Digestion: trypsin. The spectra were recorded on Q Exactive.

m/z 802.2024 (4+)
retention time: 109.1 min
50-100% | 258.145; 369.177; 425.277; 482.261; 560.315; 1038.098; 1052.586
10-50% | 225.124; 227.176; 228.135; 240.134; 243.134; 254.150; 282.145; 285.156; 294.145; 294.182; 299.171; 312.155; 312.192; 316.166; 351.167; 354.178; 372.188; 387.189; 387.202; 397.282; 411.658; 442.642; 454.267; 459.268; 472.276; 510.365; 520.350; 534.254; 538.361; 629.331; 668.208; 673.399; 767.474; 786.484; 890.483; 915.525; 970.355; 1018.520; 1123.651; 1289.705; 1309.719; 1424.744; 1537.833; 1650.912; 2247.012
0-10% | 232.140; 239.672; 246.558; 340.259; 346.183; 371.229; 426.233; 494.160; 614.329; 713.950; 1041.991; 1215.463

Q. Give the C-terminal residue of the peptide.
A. Arginine, symbol R.

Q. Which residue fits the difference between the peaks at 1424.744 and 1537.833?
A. Gap: 113.089 | Match: leucine or isoleucine (L/I) | Residue mass: 113.084

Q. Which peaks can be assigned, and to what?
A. {"232.140": "y2", "346.183": "y3", "459.268": "y4", "560.315": "y5", "673.399": "y6", "786.484": "y7", "915.525": "y8", "1052.586": "y9", "1309.719": "y11", "1424.744": "y12", "1537.833": "y13", "1650.912": "y14", "1038.098": "y18++", "243.134": "b2", "387.189": "b4", "1018.520": "b10", "225.124": "b2-H2O", "312.155": "b3-H2O", "369.177": "b4-H2O", "482.261": "b5-H2O", "629.331": "b6-H2O", "227.176": "int LI", "228.135": "int VQ", "240.134": "int EK-H2O", "258.145": "int EK", "285.156": "int VQG", "294.182": "int IPT-H2O", "299.171": "int QGI", "312.192": "int IPT", "340.259": "int LIL", "371.229": "int LSGL", "372.188": "int SVQG", "425.277": "int IPTL", "538.361": "int PTLIL"}

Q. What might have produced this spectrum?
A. ELSGLFSVQGIPTLILLDEKHEIITLNGR
P(correct): 99%
Close rivals: none

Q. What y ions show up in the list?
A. y2, y3, y4, y5, y6, y7, y8, y9, y11, y12, y13, y14 and y18.

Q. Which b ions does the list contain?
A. b2, b4 and b10.

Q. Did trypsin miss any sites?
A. The chain stayed uncut after K20, which makes 1.

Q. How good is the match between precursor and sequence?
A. Taking 802.2012 as the calculated m/z, the error equals +1.5 ppm.